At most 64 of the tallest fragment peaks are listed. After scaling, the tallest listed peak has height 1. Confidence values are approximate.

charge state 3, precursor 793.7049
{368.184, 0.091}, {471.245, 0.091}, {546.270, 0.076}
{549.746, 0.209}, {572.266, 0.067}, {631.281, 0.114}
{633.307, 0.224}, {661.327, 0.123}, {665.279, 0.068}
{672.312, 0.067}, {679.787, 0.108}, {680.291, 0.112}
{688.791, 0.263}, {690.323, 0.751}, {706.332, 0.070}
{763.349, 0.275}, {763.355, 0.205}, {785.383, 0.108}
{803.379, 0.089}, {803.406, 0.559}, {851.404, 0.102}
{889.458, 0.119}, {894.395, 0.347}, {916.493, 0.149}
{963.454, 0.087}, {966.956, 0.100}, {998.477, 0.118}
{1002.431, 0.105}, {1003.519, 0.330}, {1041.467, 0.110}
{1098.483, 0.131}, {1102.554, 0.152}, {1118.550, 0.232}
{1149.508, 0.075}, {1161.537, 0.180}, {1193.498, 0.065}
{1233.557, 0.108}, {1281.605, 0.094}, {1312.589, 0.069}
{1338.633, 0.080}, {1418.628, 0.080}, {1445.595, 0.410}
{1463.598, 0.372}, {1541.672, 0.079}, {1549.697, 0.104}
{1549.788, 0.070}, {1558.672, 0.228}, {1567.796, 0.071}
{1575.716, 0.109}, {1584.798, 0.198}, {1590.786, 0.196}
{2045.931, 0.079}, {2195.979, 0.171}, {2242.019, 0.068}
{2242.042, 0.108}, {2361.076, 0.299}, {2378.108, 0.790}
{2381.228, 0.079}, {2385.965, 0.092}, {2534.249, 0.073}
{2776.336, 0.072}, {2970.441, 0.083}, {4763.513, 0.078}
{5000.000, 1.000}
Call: HPVHYEMFGYDSLIGSHFDK (confidence 99%)
Modified residues: none | Chemical formula: C110H151N27O31S | Intensity explained: 49% | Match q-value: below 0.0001
Peak identities:
{368.184, 0.091} ?, {471.245, 0.091} b4, {546.270, 0.076} y4
{549.746, 0.209} b9++, {572.266, 0.067} ?, {631.281, 0.114} b10++
{633.307, 0.224} y5, {661.327, 0.123} ?, {665.279, 0.068} ?
{672.312, 0.067} y6-H2O, {679.787, 0.108} b11-H2O++, {680.291, 0.112} b11-H2O++ isotope
{688.791, 0.263} b11++, {690.323, 0.751} y6, {706.332, 0.070} ?
{763.349, 0.275} b6, {763.355, 0.205} ?, {785.383, 0.108} y7-H2O
{803.379, 0.089} ?, {803.406, 0.559} y7, {851.404, 0.102} ?
{889.458, 0.119} ?, {894.395, 0.347} b7, {916.493, 0.149} y8
{963.454, 0.087} ?, {966.956, 0.100} ?, {998.477, 0.118} ?
{1002.431, 0.105} ?, {1003.519, 0.330} y9, {1041.467, 0.110} b8
{1098.483, 0.131} b9, {1102.554, 0.152} ?, {1118.550, 0.232} y10
{1149.508, 0.075} ?, {1161.537, 0.180} ?, {1193.498, 0.065} ?
{1233.557, 0.108} ?, {1281.605, 0.094} y11, {1312.589, 0.069} ?
{1338.633, 0.080} y12, {1418.628, 0.080} ?, {1445.595, 0.410} b12-H2O
{1463.598, 0.372} b12, {1541.672, 0.079} ?, {1549.697, 0.104} ?
{1549.788, 0.070} ?, {1558.672, 0.228} b13-H2O, {1567.796, 0.071} ?
{1575.716, 0.109} ?, {1584.798, 0.198} ?, {1590.786, 0.196} ?
{2045.931, 0.079} y17, {2195.979, 0.171} ?, {2242.019, 0.068} y19
{2242.042, 0.108} ?, {2361.076, 0.299} ?, {2378.108, 0.790} ?
{2381.228, 0.079} ?, {2385.965, 0.092} ?, {2534.249, 0.073} ?
{2776.336, 0.072} ?, {2970.441, 0.083} ?, {4763.513, 0.078} ?
{5000.000, 1.000} ?

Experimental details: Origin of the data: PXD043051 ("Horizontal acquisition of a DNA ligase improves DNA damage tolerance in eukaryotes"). Sample organism: Adineta vaga. The digestion used trypsin. Instrument of acquisition: timsTOF Pro.